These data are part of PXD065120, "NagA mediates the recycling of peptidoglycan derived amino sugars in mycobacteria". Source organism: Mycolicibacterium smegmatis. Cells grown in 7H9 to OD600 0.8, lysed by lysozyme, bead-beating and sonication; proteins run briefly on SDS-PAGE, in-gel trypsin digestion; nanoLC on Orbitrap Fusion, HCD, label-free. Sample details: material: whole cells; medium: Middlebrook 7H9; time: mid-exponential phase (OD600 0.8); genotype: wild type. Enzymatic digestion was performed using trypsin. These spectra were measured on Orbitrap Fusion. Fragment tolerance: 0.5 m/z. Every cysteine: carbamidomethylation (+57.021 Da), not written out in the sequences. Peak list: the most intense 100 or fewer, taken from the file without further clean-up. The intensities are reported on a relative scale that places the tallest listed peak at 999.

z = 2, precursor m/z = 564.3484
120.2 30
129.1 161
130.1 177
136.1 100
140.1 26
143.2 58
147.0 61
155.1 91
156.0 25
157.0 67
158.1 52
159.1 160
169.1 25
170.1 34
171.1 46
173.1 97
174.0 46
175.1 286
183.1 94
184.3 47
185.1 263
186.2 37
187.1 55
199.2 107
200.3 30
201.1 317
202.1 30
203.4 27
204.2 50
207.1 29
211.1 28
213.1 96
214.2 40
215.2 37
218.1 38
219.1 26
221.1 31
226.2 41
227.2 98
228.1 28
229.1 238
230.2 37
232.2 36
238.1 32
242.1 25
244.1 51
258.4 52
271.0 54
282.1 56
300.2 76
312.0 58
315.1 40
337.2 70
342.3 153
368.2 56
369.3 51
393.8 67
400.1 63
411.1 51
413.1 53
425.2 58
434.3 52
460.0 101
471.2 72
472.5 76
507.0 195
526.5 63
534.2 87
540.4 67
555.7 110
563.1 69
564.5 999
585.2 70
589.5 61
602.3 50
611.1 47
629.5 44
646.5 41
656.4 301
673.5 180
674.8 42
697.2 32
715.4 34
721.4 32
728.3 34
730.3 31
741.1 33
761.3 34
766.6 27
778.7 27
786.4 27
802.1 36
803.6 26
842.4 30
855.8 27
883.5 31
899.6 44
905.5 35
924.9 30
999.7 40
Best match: DLLLAITGRR
Posterior probability: 99%
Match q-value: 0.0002 | Protein: Mycothiol-dependent maleylpyruvate isomerase metal-binding domain-containing protein (MSMEI_0665, I7F6C2) | Position in protein: 216-225 | Organism: Mycolicibacterium smegmatis | Observed mass: 1126.682 Da
Explained peaks:
mz,ion
201.1,a2
175.1,y1
229.1,b2
507.0,y9++
673.5,y6
342.3,b3
555.7,parent-H2O++
526.5,b5
602.3,y5
899.6,y8
211.1,b2-H2O
786.4,y7